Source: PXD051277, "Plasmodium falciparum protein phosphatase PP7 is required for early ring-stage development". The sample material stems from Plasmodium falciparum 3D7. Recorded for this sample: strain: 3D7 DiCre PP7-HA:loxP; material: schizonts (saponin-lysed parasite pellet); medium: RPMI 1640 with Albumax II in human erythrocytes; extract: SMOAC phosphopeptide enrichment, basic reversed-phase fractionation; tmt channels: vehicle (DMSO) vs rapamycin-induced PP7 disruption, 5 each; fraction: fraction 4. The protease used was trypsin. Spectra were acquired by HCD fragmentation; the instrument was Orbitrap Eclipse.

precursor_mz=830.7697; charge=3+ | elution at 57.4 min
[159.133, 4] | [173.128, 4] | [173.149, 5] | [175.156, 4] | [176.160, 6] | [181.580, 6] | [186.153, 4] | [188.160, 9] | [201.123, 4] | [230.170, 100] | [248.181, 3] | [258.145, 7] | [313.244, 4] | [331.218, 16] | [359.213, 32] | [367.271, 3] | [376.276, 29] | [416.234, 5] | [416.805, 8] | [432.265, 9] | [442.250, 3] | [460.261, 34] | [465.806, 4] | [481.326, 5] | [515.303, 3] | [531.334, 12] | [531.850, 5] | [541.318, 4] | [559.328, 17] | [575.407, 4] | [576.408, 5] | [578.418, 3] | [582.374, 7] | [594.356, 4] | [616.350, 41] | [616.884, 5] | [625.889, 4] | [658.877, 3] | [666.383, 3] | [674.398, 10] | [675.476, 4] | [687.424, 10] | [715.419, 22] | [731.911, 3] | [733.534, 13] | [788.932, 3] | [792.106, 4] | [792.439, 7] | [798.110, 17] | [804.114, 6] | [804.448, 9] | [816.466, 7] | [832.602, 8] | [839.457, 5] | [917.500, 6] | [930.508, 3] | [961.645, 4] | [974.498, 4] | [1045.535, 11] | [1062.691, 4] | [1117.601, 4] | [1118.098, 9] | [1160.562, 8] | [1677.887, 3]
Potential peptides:
#1 (tmt)-ETVGVTNDDS(ph)TTEVK(tmt)K(tmt) (prob. 0.90)
#2 (tmt)-ETVGVTNDDST(ph)TEVK(tmt)K(tmt) (prob. 0.05)
Too few site-determining ions to place the modification firmly.
Modifications: a TMT 6/10/11-plex tag on the N-terminus, phosphorylation on S10, a TMT 6/10/11-plex tag on K15 and a TMT 6/10/11-plex tag on K16
Precursor error: +0.1 ppm
Backbone bonds with an ion: 15 of 15
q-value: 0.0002
Observed mass: 2489.287 Da
Stretches of unproven order: none
Fragment ions (first sequence): 173.128 int. TV-CO, 201.123 int. TV, 230.170 intact tag, 258.145 int. TVG, 331.218 a1, 359.213 b1, 367.271 y2++, 376.276 y1, 416.805 y3++, 432.265 a2, 442.250 b2-H2O, 460.261 b2, 481.326 y4++, 531.334 a3, 531.850 y5++, 541.318 b3-H2O, 559.328 b3, 582.374 y6++, 616.350 b4, 616.884 y7-H3PO4++, 674.398 y8-H3PO4++, 687.424 a5, 715.419 b5, 731.911 y9-H3PO4++, 733.534 y2, 788.932 y10-H3PO4++, 798.110 parent-H3PO4+++, 816.466 b6, 832.602 y3, 839.457 y11-H3PO4++, 917.500 y13-H3PO4++, 930.508 b7, 961.645 y4, 1045.535 b8, 1062.691 y5, 1160.562 b9